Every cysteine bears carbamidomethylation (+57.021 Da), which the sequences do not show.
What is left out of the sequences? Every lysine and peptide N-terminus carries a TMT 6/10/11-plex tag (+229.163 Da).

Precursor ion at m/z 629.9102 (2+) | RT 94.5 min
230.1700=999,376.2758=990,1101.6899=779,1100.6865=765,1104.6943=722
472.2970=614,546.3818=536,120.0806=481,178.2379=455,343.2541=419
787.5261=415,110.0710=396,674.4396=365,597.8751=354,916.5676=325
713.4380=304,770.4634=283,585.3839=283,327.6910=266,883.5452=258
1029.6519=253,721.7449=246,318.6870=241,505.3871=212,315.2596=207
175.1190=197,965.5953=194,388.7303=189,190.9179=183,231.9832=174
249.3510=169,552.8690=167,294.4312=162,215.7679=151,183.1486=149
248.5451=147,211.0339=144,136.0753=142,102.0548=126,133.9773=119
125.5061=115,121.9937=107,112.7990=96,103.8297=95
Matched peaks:
- y1, 376.2758
- y3, 546.3818
- y4, 674.4396
- y5, 787.5261
- y6, 916.5676
- b1, 343.2541
- b2, 472.2970
- b3, 585.3839
- b4, 713.4380
- b5, 770.4634
- b6, 883.5452
- a1, 315.2596
- E immonium, 102.0548
- whole tag, 230.1700
Proposed peptide: LELQGIK
Chance of being right: 99%
PTMs: only the fixed ones
Elemental formula: C52[13C]8H105N11[15N]2O15
Precursor mass error: -0.3 ppm
Bond coverage: 6 of 6
From protein: VOC domain-containing protein (CALB2, A0ABI8ANG1)

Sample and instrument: Sample from Felis catus. The sample: material: kidney medulla. The proteins underwent trypsin digestion. The measurements were made on Orbitrap Fusion Lumos.